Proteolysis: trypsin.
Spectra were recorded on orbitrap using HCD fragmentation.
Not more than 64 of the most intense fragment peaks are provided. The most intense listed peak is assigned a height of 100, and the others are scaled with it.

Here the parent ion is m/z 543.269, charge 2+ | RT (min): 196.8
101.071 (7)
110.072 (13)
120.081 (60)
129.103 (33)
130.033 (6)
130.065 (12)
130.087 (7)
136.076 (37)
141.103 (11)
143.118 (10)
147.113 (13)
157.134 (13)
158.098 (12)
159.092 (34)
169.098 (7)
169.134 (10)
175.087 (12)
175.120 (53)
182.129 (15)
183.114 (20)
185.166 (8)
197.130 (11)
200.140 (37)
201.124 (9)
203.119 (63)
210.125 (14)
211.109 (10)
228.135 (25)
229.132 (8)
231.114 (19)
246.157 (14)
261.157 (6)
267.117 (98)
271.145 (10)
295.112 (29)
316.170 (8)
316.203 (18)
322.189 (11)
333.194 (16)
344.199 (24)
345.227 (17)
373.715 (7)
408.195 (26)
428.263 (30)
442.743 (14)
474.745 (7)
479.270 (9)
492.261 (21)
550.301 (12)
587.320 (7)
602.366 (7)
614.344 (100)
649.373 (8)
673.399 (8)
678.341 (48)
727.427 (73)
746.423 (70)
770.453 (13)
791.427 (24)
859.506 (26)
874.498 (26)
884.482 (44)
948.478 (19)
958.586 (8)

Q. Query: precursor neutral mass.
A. (m/z − 1.00728) × 2 = 1084.523 Da.

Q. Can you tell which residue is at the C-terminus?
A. Arginine, written R.

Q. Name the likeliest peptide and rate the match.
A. M[Oxidation]FLWM[Oxidation]VAR, probability 0.99

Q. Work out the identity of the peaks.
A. 120.081: immonium F | 159.092: immonium W | 175.120: y1 | 229.132: y2-NH3 | 231.114: b2-CH4SO | 246.157: y2 | 267.117: a2 | 295.112: b2 | 344.199: b3-CH4SO | 345.227: y3 | 408.195: b3 | 428.263: y4-CH4SO | 492.261: y4 | 614.344: y5-CH4SO | 678.341: y5 | 727.427: y6-CH4SO | 791.427: y6 | 874.498: y7-CH4SO

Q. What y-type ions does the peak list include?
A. y1, y2, y3, y4, y5 and y6.

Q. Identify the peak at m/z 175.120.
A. What appears at m/z 175.120 is y1, namely the last residue (R), charge 1+.